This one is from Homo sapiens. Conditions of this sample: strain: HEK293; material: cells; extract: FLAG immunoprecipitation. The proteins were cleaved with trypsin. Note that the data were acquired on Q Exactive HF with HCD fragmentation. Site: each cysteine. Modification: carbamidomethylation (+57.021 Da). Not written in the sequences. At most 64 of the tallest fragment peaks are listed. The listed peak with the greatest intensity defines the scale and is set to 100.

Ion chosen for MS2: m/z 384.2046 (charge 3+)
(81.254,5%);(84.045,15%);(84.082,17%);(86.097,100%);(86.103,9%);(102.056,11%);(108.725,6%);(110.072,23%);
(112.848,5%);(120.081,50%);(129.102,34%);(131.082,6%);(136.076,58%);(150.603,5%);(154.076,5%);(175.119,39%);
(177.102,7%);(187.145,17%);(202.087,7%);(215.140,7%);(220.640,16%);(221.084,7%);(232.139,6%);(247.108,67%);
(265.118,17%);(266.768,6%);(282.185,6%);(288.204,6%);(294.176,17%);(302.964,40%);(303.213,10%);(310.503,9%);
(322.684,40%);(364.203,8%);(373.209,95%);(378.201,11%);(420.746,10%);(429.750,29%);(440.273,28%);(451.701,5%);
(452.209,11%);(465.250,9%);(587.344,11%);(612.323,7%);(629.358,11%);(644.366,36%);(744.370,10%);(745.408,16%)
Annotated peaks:
  84.045 immonium E-H2O
  84.082 immonium K-NH3
  86.097 immonium L/I
  102.056 a1
  110.072 immonium H
  120.081 immonium F
  136.076 immonium Y
  175.119 y1
  187.145 internal-LT-CO
  215.140 internal-LT
  220.640 y3^2
  265.118 a2
  294.176 y4^2
  303.213 y2
  322.684 y5^2
  364.203 y6-H2O^2
  373.209 y6^2
  378.201 prec-H2O^3
  420.746 y7-H2O^2
  429.750 y7^2
  440.273 y3
  587.344 y4
  644.366 y5
  745.408 y6
Match: EYLTGFHKR (confidence 0.99)
Mods: none
Matched intensity: 70%
Cleavages seen: 7 of 8
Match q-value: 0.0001
Source protein: Nucleolar protein 12 (NOL12, Q9UGY1)